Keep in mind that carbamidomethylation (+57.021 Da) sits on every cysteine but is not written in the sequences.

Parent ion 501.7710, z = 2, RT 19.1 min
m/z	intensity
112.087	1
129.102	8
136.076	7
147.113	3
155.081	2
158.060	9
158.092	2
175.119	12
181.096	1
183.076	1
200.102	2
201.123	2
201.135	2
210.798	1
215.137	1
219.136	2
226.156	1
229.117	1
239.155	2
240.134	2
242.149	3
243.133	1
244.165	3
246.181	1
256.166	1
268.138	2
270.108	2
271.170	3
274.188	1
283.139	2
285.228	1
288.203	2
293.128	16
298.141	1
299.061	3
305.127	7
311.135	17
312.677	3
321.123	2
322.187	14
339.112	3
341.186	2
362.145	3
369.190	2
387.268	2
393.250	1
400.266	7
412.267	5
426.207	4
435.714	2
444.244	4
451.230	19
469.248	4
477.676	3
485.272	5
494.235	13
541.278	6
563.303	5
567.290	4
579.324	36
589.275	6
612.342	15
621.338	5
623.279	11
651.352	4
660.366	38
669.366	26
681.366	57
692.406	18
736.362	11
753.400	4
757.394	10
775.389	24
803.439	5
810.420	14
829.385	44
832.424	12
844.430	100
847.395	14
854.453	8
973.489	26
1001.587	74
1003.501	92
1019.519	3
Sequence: [Gln->pyro-Glu]-QAQLKEFR
Conf.: 0.99
Not ruled out: nothing close
Formula: C45H71N13O13 | Calculated mass: 1001.5294 Da | Precursor error: -2.0 ppm | Explained intensity: 18% | Backbone bonds with an ion: 6 of 7 | Organism: Chlamydomonas reinhardtii | Observed mass: 1001.527 Da
Peak identities:
| m/z | ion |
|---|---|
| 579.32 | y4 |
| 451.23 | y3 |
| 692.41 | y5 |
| 311.14 | b3 |
| 293.13 | b3-H2O |
| 810.42 | b7-H2O |
| 322.19 | y2 |
| 175.12 | y1 |
| 803.44 | y6-NH3 |
| 283.14 | a3 |
| 158.09 | y1-NH3 |
| 155.08 | a2 |
| 183.08 | b2 |
| 112.09 | Imm-R-NH3 |

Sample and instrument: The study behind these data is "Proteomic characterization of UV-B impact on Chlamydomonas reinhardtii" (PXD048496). The sample under study is from Chlamydomonas reinhardtii. Sample details: material: cells, membrane-enriched pellet; treatment: control (UV-B blocked); time: 16 h; medium: High Salt Medium. Cleaved with trypsin. Measured on Q Exactive HF.